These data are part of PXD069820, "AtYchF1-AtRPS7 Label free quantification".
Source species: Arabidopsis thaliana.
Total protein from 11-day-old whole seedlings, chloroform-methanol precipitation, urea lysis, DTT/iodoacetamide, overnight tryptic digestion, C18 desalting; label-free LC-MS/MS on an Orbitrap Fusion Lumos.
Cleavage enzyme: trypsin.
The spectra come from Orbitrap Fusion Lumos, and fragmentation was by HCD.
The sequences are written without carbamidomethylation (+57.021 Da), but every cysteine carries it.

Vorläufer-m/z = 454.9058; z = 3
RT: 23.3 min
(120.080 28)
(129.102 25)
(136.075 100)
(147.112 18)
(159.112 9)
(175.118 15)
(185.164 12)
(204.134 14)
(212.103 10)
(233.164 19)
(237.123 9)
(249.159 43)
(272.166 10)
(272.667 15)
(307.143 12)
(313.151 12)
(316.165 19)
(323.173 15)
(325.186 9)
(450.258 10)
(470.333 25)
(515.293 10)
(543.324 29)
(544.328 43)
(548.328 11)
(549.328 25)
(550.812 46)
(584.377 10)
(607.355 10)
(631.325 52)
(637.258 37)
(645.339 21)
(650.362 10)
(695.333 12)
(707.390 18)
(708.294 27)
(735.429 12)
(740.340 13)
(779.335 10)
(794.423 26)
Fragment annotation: 147.112 is y1 +K; 470.333 is y4 +PLL; 584.377 is y5 +N; 637.258 is b5; 708.294 is b6 +A; 779.335 is b7 +A; 129.102 is y1-H2O; 325.186 is int(NPL); 136.075 is imm Y
Likeliest peptide: SRYDDAANPLLK
How sure: 90%
PTMs: none
Monoisotopic mass: 1361.6939 Da
Matched intensity: 31%
Measured neutral mass: 1361.696 Da